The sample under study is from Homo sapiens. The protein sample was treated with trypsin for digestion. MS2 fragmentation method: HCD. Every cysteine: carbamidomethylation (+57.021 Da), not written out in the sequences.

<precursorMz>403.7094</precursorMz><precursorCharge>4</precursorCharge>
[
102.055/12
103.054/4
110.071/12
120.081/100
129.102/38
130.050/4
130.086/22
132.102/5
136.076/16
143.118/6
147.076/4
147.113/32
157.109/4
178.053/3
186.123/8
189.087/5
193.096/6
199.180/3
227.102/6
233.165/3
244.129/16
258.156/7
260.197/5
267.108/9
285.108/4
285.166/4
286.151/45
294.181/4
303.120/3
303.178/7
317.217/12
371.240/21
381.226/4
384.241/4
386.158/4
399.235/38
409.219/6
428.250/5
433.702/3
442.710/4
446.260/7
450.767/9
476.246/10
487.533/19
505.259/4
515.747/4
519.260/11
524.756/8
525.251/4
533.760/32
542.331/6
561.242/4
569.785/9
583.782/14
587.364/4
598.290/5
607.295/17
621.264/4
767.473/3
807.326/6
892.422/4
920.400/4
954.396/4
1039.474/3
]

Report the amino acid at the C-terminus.
That is lysine (K).

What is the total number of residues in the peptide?
Residue count: 13.

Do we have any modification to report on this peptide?
No modifications to list.

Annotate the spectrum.
147.113 = y1; 260.197 = y2; 317.217 = y3; 446.260 = y4; 476.246 = y8 2+; 533.760 = y9 2+; 607.295 = y10 2+; 286.151 = b2; 399.235 = b3; 409.219 = b6 2+; 519.260 = b8 2+; 583.782 = b9 2+; 129.102 = y1-H2O; 130.086 = y1-NH3; 428.250 = y4-H2O; 524.756 = y9-H2O 2+; 525.251 = y9-NH3 2+; 598.290 = y10-H2O 2+; 381.226 = b3-H2O; 258.156 = a2; 371.240 = a3; 102.055 = imm(E); 120.081 = imm(F); 136.076 = imm(Y)

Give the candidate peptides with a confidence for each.
- REIFDRYGEEGLK, probability 99%

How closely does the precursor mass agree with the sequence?
Computed m/z 403.7086, giving +2.0 ppm error.

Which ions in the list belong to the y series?
y1, y2, y3, y4, y8, y9 and y10.

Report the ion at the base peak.
At m/z 120.081: imm(F), corresponding to the immonium ion of phenylalanine.